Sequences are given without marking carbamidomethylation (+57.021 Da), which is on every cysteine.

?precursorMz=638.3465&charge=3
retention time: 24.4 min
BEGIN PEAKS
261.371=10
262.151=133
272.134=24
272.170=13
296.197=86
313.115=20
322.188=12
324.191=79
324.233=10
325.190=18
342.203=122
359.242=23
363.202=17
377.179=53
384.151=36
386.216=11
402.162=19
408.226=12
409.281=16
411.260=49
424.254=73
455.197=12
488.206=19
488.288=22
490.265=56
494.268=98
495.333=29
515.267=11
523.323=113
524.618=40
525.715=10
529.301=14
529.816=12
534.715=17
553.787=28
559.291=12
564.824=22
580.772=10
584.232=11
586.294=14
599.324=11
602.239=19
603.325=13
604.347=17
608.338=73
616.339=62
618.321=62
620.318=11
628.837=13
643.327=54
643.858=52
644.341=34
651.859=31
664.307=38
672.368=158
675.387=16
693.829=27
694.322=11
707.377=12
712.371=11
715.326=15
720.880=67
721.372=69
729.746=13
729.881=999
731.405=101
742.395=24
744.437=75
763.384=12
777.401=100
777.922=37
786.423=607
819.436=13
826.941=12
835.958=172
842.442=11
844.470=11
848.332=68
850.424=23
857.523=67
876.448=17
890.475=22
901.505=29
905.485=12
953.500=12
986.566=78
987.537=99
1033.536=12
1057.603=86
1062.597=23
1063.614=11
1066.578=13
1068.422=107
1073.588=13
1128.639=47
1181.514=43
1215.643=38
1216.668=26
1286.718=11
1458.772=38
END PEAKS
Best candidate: ELVIN(+0.98)GASAAELKQEAIR
How sure: very high
Competing matches: none
Bond coverage: 14 of 17
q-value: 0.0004
From protein: Type IV pilus assembly ATPase PilB (pilB, Q1D098)
Location: 516-533
Assignments:
mz,ion
359.242,y3
488.288,y4
616.339,y5
744.437,y6
857.523,y7
986.566,y8
1057.603,y9
529.301,y9^2
1128.639,y10
564.824,y10^2
608.338,y11^2
1286.718,y12
643.858,y12^2
672.368,y13^2
1458.772,y14
729.881,y14^2
786.423,y15^2
524.618,y15^3
835.958,y16^2
342.203,b3
599.324,y5-17
720.880,y14-18^2
721.372,y14-17^2
324.191,b3-18

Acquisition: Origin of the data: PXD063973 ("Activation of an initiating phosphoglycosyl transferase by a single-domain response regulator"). The sample was taken from Myxococcus xanthus DK 1622. Sample conditions: strain: DK1622 background; material: cells. Cleavage enzyme: trypsin. Acquisition details: instrument Orbitrap Exploris 480, fragmentation HCD.